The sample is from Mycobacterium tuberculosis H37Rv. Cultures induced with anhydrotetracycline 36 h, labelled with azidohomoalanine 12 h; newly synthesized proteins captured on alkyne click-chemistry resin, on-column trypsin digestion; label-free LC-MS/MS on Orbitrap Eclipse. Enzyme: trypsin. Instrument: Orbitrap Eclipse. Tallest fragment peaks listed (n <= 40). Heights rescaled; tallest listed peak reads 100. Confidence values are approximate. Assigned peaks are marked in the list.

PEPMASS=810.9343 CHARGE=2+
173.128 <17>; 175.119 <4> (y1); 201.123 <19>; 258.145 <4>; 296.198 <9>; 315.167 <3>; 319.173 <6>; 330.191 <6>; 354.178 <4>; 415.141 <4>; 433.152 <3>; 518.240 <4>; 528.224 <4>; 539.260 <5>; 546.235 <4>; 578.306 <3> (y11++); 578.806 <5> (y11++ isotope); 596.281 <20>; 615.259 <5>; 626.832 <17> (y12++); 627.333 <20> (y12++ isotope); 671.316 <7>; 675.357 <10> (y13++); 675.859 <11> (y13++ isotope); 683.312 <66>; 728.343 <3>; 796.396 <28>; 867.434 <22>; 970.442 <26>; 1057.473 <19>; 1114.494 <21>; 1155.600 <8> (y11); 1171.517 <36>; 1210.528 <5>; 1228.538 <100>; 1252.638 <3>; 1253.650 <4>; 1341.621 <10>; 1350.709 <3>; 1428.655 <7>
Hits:
1. TAVPPPAEGDEVAVLR - 0.90
Elemental formula: C71H117N19O24
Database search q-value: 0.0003
Source protein: Multifunctional 2-oxoglutarate metabolism enzyme (kgd, P9WIS5)
Protein positions: 93-108
Neutral mass: 1619.854 Da
Stretches of unproven order: T1-V3, P6-L15